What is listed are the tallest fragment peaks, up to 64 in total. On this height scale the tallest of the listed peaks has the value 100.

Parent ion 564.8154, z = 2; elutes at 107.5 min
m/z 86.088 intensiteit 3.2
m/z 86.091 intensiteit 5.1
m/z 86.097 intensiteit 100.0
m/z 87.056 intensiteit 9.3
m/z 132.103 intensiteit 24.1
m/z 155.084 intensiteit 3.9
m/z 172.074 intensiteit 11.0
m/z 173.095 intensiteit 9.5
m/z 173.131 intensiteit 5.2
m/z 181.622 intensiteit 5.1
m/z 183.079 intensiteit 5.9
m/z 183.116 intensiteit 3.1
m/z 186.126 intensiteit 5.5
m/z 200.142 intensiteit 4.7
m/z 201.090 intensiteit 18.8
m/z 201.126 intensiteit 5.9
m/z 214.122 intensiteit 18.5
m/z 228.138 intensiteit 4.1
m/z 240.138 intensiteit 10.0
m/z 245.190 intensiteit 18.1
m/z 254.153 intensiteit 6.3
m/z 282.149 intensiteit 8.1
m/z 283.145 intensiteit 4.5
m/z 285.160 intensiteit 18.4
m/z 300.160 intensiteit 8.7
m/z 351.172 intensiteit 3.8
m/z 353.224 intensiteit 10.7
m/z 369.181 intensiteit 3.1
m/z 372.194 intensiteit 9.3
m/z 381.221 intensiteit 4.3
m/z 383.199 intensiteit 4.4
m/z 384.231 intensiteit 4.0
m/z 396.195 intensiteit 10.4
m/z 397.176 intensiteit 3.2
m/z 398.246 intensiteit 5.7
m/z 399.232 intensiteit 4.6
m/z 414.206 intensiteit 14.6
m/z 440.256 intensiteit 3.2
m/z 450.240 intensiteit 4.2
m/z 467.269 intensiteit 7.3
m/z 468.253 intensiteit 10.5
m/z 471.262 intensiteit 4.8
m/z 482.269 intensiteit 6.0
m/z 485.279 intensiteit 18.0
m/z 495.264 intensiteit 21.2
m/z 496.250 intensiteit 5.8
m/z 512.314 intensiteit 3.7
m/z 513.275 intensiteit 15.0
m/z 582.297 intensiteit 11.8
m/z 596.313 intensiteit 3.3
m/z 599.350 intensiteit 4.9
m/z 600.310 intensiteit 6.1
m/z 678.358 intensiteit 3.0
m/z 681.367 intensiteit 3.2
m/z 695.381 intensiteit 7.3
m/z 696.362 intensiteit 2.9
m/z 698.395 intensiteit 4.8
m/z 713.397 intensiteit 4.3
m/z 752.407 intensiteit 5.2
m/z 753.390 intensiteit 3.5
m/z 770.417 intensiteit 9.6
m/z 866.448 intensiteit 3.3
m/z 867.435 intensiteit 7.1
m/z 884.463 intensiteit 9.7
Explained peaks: imm L/I at 86.10, y1 at 132.10, b5-H2O at 495.26, b2 at 201.09, int VN at 214.12, int AVN at 285.16, y2 at 245.19, a5 at 485.28, b5 at 513.28, b4 at 414.21, b6-H2O at 582.30, int GN at 172.07, b4-H2O at 396.20, b9 at 884.46, b8 at 770.42, a2 at 173.10, int SLGN at 372.19, imm N at 87.06, b3 at 300.16, b3-H2O at 282.15, b7-H2O at 695.38, b9-NH3 at 867.44, b6 at 600.31, int SL at 201.13, b2-H2O at 183.08, b5-NH3 at 496.25, y4-H2O at 398.25, int VN-CO at 186.13, b8-H2O at 752.41, int SL-CO at 173.13, y6-NH3 at 599.35, int NL-CO at 200.14, y4-NH3 at 399.23, b7 at 713.40, int NL at 228.14, int AVNV at 384.23, y5-NH3 at 512.31, b8-NH3 at 753.39, b9-H2O at 866.45, b4-NH3 at 397.18, int SL-H2O at 183.12, b7-NH3 at 696.36
Peptide call: EAVNVSLGNLL
Reliability: almost certain
Precursor error: -2.1 ppm | Explained intensity: 80% | Cleavages seen: 9 of 10 | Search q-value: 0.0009 | Cleavage: one end was not made by the enzyme

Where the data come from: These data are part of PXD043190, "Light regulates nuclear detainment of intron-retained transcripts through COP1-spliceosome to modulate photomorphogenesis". Organism: Arabidopsis thaliana. Sample conditions: genotype: DCS2 overexpression (YFP tag); treatment: immunoprecipitation bait DCS2 (YFP tag). The peptides come from proteins digested with trypsin. MS/MS on Orbitrap Fusion, fragmentation by HCD.